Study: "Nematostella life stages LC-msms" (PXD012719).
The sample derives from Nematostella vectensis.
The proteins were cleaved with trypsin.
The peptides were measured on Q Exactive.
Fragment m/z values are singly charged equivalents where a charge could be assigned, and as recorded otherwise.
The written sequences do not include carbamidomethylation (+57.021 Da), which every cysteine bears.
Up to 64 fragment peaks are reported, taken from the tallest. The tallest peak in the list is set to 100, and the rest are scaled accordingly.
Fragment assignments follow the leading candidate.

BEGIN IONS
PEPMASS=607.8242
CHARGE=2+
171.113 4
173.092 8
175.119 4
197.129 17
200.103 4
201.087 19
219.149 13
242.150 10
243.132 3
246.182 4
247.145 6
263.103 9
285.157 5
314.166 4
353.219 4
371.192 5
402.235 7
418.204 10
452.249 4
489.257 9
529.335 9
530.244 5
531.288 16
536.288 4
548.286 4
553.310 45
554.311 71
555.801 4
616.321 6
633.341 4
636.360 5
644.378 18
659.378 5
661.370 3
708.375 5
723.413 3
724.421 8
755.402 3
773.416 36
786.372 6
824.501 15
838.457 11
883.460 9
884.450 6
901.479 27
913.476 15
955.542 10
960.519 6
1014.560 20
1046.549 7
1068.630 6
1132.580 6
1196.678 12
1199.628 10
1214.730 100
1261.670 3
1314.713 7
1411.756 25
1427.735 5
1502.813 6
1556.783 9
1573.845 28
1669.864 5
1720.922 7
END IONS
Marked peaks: y1 = 175.119; y3 = 418.204; y4 = 531.288; y5 = 644.378; y6 = 773.416; y7 = 901.479; y8 = 1014.560; b2 = 201.087; y6-H2O = 755.402; y7-H2O = 883.460; y7-NH3 = 884.450; a2 = 173.092; int. ELQ = 371.192
Proposed peptide: AELQEILNER
Assignment confidence: almost certain
Runners-up: none close
Chemical formula: C51H87N15O19 | Monoisotopic mass: 1213.6303 Da | Bonds covered: 7 of 9 | Protein match: RILP-like protein 2 (NEMVEDRAFT_v1g226967, A7S9D5) | Protein positions: 313-322 | Neutral mass: 1213.634 Da